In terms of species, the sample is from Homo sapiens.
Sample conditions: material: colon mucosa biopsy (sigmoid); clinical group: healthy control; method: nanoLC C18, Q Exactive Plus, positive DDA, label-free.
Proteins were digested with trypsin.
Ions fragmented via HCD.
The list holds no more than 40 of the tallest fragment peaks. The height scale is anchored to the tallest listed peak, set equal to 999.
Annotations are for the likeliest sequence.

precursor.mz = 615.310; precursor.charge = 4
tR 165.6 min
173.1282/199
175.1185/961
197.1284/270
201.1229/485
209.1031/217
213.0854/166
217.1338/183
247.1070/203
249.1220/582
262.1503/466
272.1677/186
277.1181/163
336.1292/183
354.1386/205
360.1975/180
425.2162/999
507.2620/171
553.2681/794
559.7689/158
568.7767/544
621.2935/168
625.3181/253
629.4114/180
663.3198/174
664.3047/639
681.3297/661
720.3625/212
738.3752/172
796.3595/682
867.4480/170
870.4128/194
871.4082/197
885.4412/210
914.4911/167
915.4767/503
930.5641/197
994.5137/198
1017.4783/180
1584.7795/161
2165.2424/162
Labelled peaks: 175.1185 y1; 209.1031 internal-HA; 262.1503 y2; 336.1292 b3-18; 354.1386 b3; 425.2162 y3; 553.2681 y4; 559.7689 b10-18^2; 568.7767 b10^2; 621.2935 b6-18; 625.3181 b11^2; 663.3198 y5-18; 664.3047 y5-17; 681.3297 y5; 720.3625 b7-18; 738.3752 b7; 796.3595 y6; 885.4412 b8
Match: ESHATLVFHNLLGEIDQQYSR with an M+1 precursor, probability 90%
Mods: none
Molecular formula: C108H165N31O35
Intensity explained: 60%
Backbone bonds with an ion: 11 of 20
Protein: Signal transducer and activator of transcription 3 (STAT3, P40763)
Residues: 50-70
Measured neutral mass: 2457.211 Da (M+1 peak)